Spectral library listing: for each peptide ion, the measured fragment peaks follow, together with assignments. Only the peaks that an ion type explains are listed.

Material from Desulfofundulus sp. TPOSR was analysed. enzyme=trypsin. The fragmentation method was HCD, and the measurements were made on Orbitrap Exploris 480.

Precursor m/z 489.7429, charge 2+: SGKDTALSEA
-----
102.0556 (86) (imm(E))
189.0883 (35) (int(DT-CO))
199.0725 (25) (int(DT-H2O))
201.0881 (100) (y2-H2O+)
217.0831 (95) (int(DT))
219.0994 (17) (y2+)
288.1200 (19) (y3-H2O+)
306.1318 (24) (y3+)
371.6932 (12) (b8-H2O++)
380.6993 (12) (b8++)
388.1843 (18) (b4+)
401.2054 (10) (y4-H2O+)
436.2127 (8) (b9-H2O++)
471.2238 (8) (b5-H2O+)
542.2593 (20) (b6-H2O+)
560.2707 (77) (b6+)
645.3601 (11) (a7+)
655.3406 (22) (b7-H2O+)
673.3555 (67) (b7+)
742.3761 (37) (b8-H2O+)
760.3867 (34) (b8+)
871.4234 (8) (b9-H2O+)
889.4253 (8) (b9+)
-----
Estimated confidence: 0.99

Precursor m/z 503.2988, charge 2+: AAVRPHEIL
-----
102.0554 (13) (imm(E))
110.0721 (8) (imm(H))
115.0876 (8) (a2+)
132.1027 (6) (y1+)
143.0825 (6) (b2+)
215.1407 (12) (int(EI-CO))
243.1359 (8) (int(EI))
245.1872 (8) (y2+)
316.6868 (27) (b6++)
381.2082 (100) (b7++)
398.2545 (8) (b4+)
437.7493 (19) (b8++)
494.2927 (5) (precursor-H2O++)
604.3708 (4) (a6+)
632.3664 (32) (b6+)
733.4150 (5) (a7+)
761.4084 (63) (b7+)
764.4440 (4) (y6+)
863.5151 (6) (y7+)
-----
Estimated confidence: 0.99

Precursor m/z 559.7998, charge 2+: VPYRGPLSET
-----
102.0554 (53) (y1-H2O+)
120.0661 (55) (y1+)
169.1349 (26) (a2+)
197.1292 (56) (b2+)
231.0988 (57) (y2-H2O+)
501.2607 (32) (y9-H2O++)
510.2632 (100) (y9++)
550.8011 (42) (precursor-H2O++)
684.3842 (42) (int(PYRGPL))
783.4584 (46) (b7+)
870.4913 (45) (b8+)
922.4699 (51) (y8+)
999.5333 (45) (b9+)
1019.5229 (81) (y9+)
-----
Estimated confidence: 0.99